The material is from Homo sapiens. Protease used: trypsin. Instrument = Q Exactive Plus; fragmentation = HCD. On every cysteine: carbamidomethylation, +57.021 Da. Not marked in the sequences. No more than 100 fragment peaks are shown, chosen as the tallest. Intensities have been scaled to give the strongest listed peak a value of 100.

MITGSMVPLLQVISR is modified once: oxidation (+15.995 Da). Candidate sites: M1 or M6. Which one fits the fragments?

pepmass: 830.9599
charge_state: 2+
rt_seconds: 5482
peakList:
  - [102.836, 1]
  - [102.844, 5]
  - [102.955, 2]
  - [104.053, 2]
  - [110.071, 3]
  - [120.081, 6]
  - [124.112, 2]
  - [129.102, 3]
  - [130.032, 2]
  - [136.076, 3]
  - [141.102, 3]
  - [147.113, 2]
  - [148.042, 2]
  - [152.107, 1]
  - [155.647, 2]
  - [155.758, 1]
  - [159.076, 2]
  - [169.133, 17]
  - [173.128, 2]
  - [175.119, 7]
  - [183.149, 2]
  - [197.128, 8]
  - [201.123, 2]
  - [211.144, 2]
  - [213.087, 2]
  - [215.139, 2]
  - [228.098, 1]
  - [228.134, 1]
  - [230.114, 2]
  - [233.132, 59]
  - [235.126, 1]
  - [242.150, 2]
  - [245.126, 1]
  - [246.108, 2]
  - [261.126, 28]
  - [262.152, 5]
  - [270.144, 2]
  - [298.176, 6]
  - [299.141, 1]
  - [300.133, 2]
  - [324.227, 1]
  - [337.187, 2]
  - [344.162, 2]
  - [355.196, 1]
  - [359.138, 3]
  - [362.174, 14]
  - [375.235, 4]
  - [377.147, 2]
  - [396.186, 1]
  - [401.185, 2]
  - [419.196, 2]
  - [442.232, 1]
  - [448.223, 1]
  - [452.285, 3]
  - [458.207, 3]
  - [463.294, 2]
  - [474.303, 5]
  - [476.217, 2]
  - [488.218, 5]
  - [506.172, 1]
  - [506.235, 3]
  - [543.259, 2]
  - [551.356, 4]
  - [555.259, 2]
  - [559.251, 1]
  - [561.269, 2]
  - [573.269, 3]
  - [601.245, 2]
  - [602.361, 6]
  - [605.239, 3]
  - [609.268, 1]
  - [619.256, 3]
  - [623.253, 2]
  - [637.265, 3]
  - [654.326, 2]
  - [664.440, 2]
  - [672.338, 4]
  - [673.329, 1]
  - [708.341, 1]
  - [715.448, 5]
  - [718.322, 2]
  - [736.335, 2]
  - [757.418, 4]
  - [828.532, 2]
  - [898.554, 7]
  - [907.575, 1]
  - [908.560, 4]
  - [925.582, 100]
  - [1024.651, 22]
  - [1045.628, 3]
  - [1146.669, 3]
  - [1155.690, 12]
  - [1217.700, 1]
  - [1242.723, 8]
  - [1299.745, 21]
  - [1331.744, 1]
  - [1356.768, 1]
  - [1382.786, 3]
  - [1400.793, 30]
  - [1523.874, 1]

It sits on M1: M[Oxidation]ITGSMVPLLQVISR. When tested against b2 at 261.126, y12 at 1299.745 and y13 at 1400.793, the placement at M1 holds and the placement at M6 does not.

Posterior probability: 99%
Ions assigned: 104.053 = M immonium | 159.076 = internal TG | 173.128 = internal IS-CO | 175.119 = y1 | 183.149 = internal PL-CO | 197.128 = b2-CH4SO | 201.123 = internal IS | 211.144 = internal PL | 215.139 = internal IT | 228.098 = internal TGS-H2O | 228.134 = internal QV | 233.132 = a2 | 242.150 = internal LQ | 245.126 = y2-NH3 | 246.108 = internal TGS | 261.126 = b2 | 262.152 = y2 | 298.176 = b3-CH4SO | 324.227 = internal PLL | 344.162 = b3-H2O | 355.196 = b4-CH4SO | 362.174 = b3 | 375.235 = y3 | 377.147 = internal TGSM | 401.185 = b4-H2O | 419.196 = b4 | 442.232 = b5-CH4SO | 452.285 = internal PLLQ | 463.294 = y8^2 | 474.303 = y4 | 488.218 = b5-H2O | 551.356 = internal PLLQV | 573.269 = b6-CH4SO | 602.361 = y5 | 619.256 = b6-H2O | 637.265 = b6 | 664.440 = internal PLLQVI | 672.338 = b7-CH4SO | 708.341 = a7 | 715.448 = y6 | 718.322 = b7-H2O | 736.335 = b7 | 828.532 = y7 | 907.575 = y8-H2O | 908.560 = y8-NH3 | 925.582 = y8 | 1024.651 = y9 | 1155.690 = y10 | 1242.723 = y11 | 1299.745 = y12 | 1382.786 = y13-H2O | 1400.793 = y13